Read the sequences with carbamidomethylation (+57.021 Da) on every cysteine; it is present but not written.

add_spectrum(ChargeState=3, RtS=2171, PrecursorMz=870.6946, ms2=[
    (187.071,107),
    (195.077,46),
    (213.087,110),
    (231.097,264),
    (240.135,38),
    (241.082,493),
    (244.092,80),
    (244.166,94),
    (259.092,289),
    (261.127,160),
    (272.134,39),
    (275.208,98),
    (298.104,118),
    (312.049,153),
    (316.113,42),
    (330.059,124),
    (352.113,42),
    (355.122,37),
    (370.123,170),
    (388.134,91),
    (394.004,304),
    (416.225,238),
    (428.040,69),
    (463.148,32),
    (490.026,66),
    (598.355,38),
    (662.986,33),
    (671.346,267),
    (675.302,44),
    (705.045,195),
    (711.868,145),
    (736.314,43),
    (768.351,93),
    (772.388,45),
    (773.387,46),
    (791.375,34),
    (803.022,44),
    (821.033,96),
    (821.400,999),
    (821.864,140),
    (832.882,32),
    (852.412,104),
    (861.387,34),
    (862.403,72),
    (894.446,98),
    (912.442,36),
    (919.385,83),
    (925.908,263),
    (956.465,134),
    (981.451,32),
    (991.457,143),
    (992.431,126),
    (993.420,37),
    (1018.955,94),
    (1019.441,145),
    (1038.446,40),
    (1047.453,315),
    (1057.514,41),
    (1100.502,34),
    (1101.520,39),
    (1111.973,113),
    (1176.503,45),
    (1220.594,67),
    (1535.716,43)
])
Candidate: EEEEGGEGEEGEETKEAEEEEKK (confidence 99%)
PTMs: none | Calculated monoisotopic mass: 2609.0624 Da | Precursor mass error: -0.2 ppm | Explained intensity: 39% | Bond coverage: 12 of 22 | Organism: Macaca mulatta
Peak assignments:
275.21,y2
791.38,y6
862.40,y7
991.46,y8
1220.59,y10
1535.72,y13
768.35,y13++
832.88,y14++
925.91,y16++
1018.96,y18++
1047.45,y19++
1111.97,y20++
1176.50,y21++
259.09,b2
388.13,b3
1038.45,y19-H2O++
241.08,b2-H2O
370.12,b3-H2O
231.10,a2
244.09,internal EGG
298.10,internal EEG-H2O
316.11,internal EEG

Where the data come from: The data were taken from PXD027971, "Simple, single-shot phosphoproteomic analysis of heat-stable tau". The study covers Macaca mulatta and Rattus norvegicus. The sample: material: dorsolateral prefrontal cortex; time: 7 years of age; age group: young; extract: heat-stable fraction, TiO2 phosphopeptide enrichment. Protease used: trypsin. Instrument = Q Exactive.